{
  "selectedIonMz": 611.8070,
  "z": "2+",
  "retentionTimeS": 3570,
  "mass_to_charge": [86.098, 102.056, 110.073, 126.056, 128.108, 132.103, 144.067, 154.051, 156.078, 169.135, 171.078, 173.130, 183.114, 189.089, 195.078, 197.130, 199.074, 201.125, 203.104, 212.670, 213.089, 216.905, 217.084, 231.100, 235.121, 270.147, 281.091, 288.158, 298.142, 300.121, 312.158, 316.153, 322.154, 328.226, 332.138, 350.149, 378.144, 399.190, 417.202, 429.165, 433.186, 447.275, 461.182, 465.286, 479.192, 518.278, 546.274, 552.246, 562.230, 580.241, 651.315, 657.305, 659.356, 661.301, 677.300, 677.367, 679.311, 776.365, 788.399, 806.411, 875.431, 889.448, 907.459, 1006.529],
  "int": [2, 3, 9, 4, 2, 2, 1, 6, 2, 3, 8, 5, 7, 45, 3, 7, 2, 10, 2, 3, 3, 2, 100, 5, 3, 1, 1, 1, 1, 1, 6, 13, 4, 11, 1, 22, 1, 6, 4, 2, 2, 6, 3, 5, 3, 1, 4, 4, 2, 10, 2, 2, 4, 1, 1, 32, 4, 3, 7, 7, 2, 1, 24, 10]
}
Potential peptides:
1. SEVTEPDHPVL (0.99)
PTMs: none; Mass error: +9.6 ppm; Share of listed intensity explained: 81%; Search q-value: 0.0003; Neutral mass: 1221.599 Da; Order not fixed by the main ion series: S1-E2, P6-D7, P9-V10
Peak identities: 217.084 is b2, 189.089 is a2, 677.367 is y6, 907.459 is y8, 350.149 is int. PDH, 316.153 is b3, 328.226 is y3, 201.125 is int. VT, 1006.529 is y9, 110.073 is Imm-H, 197.130 is int. PV, 806.411 is y7, 788.399 is y7-H2O, 183.114 is int. VT-H2O, 399.190 is b4-H2O, 447.275 is y4-H2O, 465.286 is y4, 231.100 is int. TE, 173.130 is int. VT-CO, 659.356 is y6-H2O, 546.274 is int. PDHPV, 417.202 is b4, 169.135 is int. PV-CO, 102.056 is Imm-E, 213.089 is int. PD, 235.121 is int. HP, 479.192 is int. EPDH, 203.104 is int. TE-CO, 199.074 is b2-H2O, 132.103 is y1, 86.098 is Imm-L/I, 288.158 is a3, 298.142 is b3-H2O, 889.448 is y8-H2O

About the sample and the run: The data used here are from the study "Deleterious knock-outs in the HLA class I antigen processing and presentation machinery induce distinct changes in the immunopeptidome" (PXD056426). Sample from Homo sapiens. The study examines how knocking out single genes of the HLA class I antigen processing and presentation machinery (B2M, TAP1, TAP2, TAPBP, IRF2, PDIA3, ERAP1, GANAB, SPPL3, CANX, CALR) in isogenic HAP1 cells changes the presented immunopeptidome compared with wild type cells. Three biological replicates per clone were immunoprecipitated for HLA-I peptides and measured by DDA and DIA, alongside shotgun proteomics. Conditions of this sample: strain: HAP1; material: cultured cells; extract: HLA class I immunopeptides (W6/32 immunoprecipitation). Protease treatment was omitted before the peptides were measured. Recorded with HCD fragmentation (instrument: Q Exactive HF).